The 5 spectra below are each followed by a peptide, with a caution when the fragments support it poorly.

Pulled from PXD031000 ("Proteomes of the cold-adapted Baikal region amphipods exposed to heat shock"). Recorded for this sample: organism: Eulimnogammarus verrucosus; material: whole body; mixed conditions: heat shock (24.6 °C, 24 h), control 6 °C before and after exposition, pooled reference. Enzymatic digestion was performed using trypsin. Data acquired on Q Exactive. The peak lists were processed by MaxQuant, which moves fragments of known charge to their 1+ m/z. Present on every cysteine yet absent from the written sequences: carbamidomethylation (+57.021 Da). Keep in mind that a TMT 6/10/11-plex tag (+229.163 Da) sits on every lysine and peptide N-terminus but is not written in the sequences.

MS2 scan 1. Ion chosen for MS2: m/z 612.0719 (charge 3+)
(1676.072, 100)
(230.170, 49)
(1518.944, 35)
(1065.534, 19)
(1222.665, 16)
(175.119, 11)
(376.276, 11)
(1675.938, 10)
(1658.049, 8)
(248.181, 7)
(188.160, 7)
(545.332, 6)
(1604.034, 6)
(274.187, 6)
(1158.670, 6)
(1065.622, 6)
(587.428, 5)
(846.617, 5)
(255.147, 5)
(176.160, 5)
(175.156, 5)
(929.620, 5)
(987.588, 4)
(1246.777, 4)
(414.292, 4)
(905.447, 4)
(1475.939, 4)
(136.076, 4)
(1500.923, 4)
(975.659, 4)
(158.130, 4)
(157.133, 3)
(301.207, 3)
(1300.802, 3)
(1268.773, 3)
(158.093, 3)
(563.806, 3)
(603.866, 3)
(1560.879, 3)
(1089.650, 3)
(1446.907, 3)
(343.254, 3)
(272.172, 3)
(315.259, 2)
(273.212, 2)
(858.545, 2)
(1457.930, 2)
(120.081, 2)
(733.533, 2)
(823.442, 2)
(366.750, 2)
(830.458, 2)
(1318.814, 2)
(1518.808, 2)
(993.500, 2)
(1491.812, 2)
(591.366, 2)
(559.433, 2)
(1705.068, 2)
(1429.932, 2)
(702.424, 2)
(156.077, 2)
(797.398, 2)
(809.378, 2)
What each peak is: 230.170 intact tag | 376.276 y1 | 587.428 b1 | 846.617 y3 | 987.588 b5 | 1246.777 y7 | 975.659 y4 | 858.545 b4 | 1457.930 b7 | 733.533 y2 | 559.433 a1 | 1429.932 a7
Rank 1: KAAEELKK picked at isotope +1 (80%); or something unlisted (20%)

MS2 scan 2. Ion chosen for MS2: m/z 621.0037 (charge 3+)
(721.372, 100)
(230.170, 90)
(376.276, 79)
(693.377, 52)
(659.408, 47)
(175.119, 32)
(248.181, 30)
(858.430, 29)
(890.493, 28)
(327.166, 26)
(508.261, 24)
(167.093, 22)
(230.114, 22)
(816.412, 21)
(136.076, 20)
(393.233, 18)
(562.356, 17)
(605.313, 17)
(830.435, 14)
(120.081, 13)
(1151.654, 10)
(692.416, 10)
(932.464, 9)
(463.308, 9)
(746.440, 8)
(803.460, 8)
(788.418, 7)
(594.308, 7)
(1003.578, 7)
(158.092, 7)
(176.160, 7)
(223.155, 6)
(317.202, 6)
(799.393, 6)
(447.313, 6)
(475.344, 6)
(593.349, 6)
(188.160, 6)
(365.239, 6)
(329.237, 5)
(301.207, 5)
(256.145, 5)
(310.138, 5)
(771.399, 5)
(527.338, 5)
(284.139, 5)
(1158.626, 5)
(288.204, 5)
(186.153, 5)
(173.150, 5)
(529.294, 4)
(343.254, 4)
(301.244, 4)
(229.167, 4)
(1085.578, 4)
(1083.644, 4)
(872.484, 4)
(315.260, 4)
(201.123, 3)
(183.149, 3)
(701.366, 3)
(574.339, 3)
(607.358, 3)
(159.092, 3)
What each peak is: 721.372 b4 | 230.170 intact tag | 376.276 y1 | 693.377 a4 | 659.408 y3 | 858.430 b5 | 890.493 y6 | 508.261 b2 | 136.076 imm. Y | 393.233 b1 | 562.356 y2 | 830.435 a5 | 746.440 y4 | 803.460 y5 | 594.308 a3 | 1003.578 y7 | 365.239 a1 | 256.145 int PW-CO | 284.139 int PW | 872.484 y6-H2O | 201.123 int IS | 159.092 imm. W
Rank 1: YN[Deamidated]NVHISGSPWK (98%)
PTMs: deamidation on N2 | Formula: C80[13C]8H131N19[15N]2O23 | Backbone bonds with an ion: 10 of 11 | Order not fixed by the main ion series: N3-V4

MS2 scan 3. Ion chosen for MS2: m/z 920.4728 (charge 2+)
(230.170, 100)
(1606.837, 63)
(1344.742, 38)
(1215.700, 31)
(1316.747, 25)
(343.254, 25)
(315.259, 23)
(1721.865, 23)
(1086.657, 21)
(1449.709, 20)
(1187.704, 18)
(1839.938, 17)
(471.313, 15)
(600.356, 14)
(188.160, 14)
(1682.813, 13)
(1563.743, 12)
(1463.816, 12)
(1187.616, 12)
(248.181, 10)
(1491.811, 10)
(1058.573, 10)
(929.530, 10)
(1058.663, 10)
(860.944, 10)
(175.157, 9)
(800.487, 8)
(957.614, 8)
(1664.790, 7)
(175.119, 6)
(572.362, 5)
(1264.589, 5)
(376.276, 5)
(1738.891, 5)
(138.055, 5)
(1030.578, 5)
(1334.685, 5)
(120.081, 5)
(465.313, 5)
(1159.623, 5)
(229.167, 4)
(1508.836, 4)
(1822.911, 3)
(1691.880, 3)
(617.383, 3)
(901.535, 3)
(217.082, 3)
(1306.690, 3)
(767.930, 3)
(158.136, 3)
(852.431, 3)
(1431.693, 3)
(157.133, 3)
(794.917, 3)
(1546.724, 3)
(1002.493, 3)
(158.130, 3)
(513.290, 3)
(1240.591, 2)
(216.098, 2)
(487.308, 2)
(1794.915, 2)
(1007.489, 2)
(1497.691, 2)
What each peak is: 230.170 intact tag | 1606.837 b9 | 1344.742 b7 | 1215.700 b6 | 1316.747 a7 | 343.254 b1 | 315.259 a1 | 1086.657 b5 | 1187.704 a6 | 1839.938 prec | 471.313 b2 | 600.356 b3 | 1463.816 a8 | 1491.811 b8 | 1058.663 a5 | 860.944 b10^2 | 957.614 b4 | 572.362 a3 | 120.081 imm. F | 217.082 y2-NH3 | 852.431 b10-NH3^2 | 794.917 b9-H2O^2 | 1240.591 y8 | 216.098 y2-H2O | 1497.691 y10
Rank 1: IQEKEEEFDNT (99%)
PTMs: only the fixed ones | Formula: C74[13C]8H128N16[15N]2O29 | Backbone bonds with an ion: 10 of 10 | Order not fixed by the main ion series: none

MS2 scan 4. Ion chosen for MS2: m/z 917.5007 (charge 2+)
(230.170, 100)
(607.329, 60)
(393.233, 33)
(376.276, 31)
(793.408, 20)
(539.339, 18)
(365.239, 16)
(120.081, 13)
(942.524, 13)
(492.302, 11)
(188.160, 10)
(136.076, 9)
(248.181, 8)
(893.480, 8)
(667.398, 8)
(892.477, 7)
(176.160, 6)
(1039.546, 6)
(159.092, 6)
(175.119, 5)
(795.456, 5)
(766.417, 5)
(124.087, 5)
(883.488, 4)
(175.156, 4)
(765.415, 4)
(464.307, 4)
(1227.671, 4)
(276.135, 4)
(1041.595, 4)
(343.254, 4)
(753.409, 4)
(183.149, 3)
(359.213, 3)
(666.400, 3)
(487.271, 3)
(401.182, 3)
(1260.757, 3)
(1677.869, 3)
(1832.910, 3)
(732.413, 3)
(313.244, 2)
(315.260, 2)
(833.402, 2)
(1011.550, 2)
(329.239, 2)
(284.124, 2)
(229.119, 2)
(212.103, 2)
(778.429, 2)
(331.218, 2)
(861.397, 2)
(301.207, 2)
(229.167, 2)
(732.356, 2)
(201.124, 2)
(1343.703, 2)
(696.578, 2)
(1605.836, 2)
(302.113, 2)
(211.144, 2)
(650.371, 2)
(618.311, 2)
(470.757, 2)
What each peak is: 230.170 intact tag | 607.329 b3 | 393.233 b1 | 376.276 y1 | 793.408 b4 | 539.339 y2 | 365.239 a1 | 120.081 imm. F | 942.524 y5 | 492.302 b2 | 136.076 imm. Y | 893.480 b5 M+1 | 667.398 y3 | 892.477 b5 | 1039.546 b6 | 159.092 imm. W | 795.456 y4 | 765.415 a4 | 464.307 a2 | 1227.671 y7 | 276.135 int FQ | 1041.595 y6 | 401.182 int VDW | 1011.550 a6 | 778.429 y4-NH3 | 302.113 int DW | 650.371 y3-NH3
Rank 1: YVDWVFQQYK (75%); or something unlisted (25%)

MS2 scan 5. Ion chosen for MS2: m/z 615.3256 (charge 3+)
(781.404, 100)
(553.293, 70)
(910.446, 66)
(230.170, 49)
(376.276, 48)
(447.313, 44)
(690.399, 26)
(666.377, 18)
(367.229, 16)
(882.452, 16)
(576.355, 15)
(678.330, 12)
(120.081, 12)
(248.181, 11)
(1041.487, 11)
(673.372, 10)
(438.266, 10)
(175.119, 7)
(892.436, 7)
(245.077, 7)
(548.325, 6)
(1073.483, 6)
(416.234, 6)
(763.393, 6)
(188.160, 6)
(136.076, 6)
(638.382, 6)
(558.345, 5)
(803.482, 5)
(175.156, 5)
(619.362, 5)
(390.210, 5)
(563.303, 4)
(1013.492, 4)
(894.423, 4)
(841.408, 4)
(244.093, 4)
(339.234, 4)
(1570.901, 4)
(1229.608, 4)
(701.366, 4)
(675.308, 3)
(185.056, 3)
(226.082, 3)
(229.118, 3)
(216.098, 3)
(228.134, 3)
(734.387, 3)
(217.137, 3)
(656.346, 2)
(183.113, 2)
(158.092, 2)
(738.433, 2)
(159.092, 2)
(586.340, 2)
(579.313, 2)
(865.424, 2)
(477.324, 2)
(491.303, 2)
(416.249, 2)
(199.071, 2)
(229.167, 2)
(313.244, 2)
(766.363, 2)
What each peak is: 781.404 b5 | 553.293 b3 | 910.446 b6 | 230.170 intact tag | 376.276 y1 | 447.313 y2 | 690.399 y4 | 666.377 b4 | 367.229 b1 | 882.452 a6 | 576.355 y3 | 1041.487 b7 | 673.372 y4-NH3 | 438.266 b2 | 892.436 b6-H2O | 245.077 int DE | 763.393 b5-H2O | 638.382 a4 | 558.345 y3-H2O | 803.482 y5 | 1013.492 a7 | 244.093 int NE | 339.234 a1 | 226.082 int NE-H2O | 229.118 int DL | 216.098 int NE-CO | 228.134 int LN
Rank 1: HADLDEMLNEAK (99%)
PTMs: only the fixed ones | Formula: C73[13C]8H132N18[15N]2O26S | Backbone bonds with an ion: 11 of 11 | Order not fixed by the main ion series: none